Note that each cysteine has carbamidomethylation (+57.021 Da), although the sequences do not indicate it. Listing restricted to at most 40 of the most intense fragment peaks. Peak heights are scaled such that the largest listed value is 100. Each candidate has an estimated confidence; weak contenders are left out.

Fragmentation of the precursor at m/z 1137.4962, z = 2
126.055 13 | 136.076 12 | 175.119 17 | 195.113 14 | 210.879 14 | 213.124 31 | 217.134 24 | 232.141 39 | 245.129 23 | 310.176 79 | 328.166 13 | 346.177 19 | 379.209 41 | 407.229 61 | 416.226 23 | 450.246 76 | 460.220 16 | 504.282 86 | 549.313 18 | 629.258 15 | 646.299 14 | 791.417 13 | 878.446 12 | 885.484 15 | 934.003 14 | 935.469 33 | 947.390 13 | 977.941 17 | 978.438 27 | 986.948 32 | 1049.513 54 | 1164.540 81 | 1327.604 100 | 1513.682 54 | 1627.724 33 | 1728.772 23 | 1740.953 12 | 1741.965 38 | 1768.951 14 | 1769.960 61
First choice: DGQ[Deamidated]PFTNWYDNGSNQVAFGR, 99%
PTMs: deamidation on Q3; Molecular formula: C100H136N28O34; Precursor error: +0.2 ppm; Neutral mass: 2272.978 Da; Order taken from the database: D1-Q3, P4-F5, N14-Q15
Identified fragments: {"136.076": "Imm-Y", "175.119": "y1", "217.134": "int PF-CO", "232.141": "y2", "245.129": "int PF", "328.166": "int PFT-H2O", "346.177": "int PFT", "379.209": "y3", "450.246": "y4", "460.220": "int PFTN", "549.313": "y5", "629.258": "b6-H2O", "646.299": "int PFTNW", "791.417": "y7", "878.446": "y8", "935.469": "y9", "947.390": "b8", "977.941": "y17-H2O(2+)", "978.438": "y17-NH3(2+)", "986.948": "y17(2+)", "1049.513": "y10", "1164.540": "y11", "1327.604": "y12", "1513.682": "y13", "1627.724": "y14", "1728.772": "y15"}

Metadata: The sample material stems from Homo sapiens. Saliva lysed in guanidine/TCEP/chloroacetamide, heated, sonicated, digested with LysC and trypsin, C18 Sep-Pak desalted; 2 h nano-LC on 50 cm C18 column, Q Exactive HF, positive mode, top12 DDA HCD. Sample conditions: material: stimulated saliva; extract: LysC and trypsin digest; method: nano-LC C18 reversed phase, Q Exactive HF, top12 DDA HCD. Fragmentation | HCD.